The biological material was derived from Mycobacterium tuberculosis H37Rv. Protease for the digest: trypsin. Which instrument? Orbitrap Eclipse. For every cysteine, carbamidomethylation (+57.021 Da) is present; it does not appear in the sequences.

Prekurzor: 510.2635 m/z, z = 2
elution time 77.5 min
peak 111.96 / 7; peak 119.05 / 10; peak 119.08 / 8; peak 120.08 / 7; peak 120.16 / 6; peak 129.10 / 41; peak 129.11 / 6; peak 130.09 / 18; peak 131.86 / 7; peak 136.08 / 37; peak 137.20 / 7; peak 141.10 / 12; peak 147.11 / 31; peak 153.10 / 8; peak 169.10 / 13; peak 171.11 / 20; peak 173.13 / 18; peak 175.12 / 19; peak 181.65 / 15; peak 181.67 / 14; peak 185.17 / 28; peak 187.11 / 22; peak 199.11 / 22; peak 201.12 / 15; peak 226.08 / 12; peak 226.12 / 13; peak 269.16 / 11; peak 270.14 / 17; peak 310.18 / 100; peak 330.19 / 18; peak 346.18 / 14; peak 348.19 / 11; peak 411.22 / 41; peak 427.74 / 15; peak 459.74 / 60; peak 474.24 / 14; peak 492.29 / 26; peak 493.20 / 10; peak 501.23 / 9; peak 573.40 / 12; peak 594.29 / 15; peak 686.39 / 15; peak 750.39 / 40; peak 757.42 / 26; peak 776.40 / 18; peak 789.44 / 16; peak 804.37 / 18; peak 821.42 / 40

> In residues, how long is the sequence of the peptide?
The peptide has 10 residues.

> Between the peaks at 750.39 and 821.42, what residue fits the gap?
Gap of 71.03 observed, consistent with residue mass 71.04 for alanine (A).

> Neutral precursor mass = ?
1018.512 Da, i.e. (m/z − 1.00728) × 2.

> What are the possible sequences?
TPAGVM[Oxidation]VSNK
ID confidence: 0.99

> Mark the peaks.
  147.11 y1+
  348.19 y3+
  594.29 y5+
  750.39 y7+
  821.42 y8+
  459.74 y9++
  199.11 b2+
  270.14 b3+
  129.10 y1-H2O+
  130.09 y1-NH3+
  757.42 y8-CH4SO+
  427.74 y9-CH4SO++
  171.11 a2+
  226.12 internal PAG

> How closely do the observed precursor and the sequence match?
Referenced to the computed m/z of 510.2631, the error is +0.7 ppm.

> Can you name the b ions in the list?
b2 and b3.

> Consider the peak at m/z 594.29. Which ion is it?
Assignment for m/z 594.29: y5+, i.e. the last 5 residues (MVSNK), charge 1+.